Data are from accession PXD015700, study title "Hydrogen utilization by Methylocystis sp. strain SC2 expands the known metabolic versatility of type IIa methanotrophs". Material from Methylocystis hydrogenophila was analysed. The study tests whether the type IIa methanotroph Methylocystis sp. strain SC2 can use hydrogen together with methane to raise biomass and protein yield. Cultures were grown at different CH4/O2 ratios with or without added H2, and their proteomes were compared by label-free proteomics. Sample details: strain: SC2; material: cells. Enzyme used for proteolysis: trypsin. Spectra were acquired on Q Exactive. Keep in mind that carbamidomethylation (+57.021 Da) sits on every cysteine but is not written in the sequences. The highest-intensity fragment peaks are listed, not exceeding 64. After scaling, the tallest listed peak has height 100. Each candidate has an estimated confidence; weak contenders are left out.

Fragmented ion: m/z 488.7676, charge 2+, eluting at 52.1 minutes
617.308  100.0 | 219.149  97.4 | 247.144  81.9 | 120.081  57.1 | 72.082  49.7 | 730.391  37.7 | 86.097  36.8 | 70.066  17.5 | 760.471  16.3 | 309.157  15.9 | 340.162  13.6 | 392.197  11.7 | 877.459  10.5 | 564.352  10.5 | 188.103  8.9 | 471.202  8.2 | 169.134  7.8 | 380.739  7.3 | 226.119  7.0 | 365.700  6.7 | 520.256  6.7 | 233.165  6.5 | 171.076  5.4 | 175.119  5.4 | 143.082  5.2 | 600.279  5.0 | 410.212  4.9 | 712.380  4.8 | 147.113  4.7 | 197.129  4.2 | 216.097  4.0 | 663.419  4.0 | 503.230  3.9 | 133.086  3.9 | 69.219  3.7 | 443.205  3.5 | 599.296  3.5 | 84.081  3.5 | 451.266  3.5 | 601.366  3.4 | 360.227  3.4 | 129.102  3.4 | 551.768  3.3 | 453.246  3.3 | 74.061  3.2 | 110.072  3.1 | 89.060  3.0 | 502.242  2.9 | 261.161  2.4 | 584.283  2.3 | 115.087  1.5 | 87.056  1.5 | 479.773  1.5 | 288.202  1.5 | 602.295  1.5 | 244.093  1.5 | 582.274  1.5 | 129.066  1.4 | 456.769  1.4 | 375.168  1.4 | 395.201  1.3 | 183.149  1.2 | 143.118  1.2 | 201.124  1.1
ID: VFLPQNMK 0.99
Precursor error: -0.5 ppm | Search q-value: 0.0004 | Source protein: DUF4437 domain-containing protein (EHO51_11100, A0A3G8M805) | Observed mass: 975.521 Da | Order not fixed by the main ion series: N6-M7
Assignments: 147.113 y1+, 392.197 y3+, 520.256 y4+, 617.308 y5+, 309.157 y5++, 730.391 y6+, 365.700 y6++, 877.459 y7+, 247.144 b2+, 360.227 b3+, 129.102 y1-H2O+, 375.168 y3-NH3+, 502.242 y4-H2O+, 503.230 y4-NH3+, 600.279 y5-NH3+, 219.149 a2+, 226.119 PQ internal, 233.165 FL-CO internal, 261.161 FL internal, 340.162 PQN internal, 453.246 LPQN internal, 471.202 PQNM internal, 70.066 imm. P, 72.082 imm. V, 84.081 imm. K-NH3, 86.097 imm. L/I, 87.056 imm. N, 120.081 imm. F